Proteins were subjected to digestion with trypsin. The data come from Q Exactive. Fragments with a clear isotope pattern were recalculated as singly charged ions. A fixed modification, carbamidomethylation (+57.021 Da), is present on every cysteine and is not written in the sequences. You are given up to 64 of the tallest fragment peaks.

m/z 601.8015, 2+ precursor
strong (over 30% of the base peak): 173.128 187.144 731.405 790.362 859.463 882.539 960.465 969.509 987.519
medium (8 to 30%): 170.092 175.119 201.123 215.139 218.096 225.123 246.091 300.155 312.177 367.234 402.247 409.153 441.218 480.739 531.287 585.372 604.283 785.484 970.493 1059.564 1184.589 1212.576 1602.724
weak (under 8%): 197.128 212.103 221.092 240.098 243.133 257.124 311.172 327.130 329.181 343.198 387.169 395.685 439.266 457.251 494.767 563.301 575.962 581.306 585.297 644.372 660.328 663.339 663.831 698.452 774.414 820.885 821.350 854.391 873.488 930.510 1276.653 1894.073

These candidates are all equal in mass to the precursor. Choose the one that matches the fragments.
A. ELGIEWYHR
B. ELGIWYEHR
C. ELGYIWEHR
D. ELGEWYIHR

The answer is B. The number of matched b and y ions is 8 for A, 10 for B, 7 for C and 7 for D.

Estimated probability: 0.99
Fragment assignments:
  175.119 y1
  215.139 a2
  225.123 b2-H2O
  243.133 b2
  300.155 b3
  312.177 y2
  387.169 y5-NH3++
  395.685 y5++
  441.218 y3
  480.739 y7++
  581.306 b5-H2O
  604.283 y4
  790.362 y5
  960.465 y7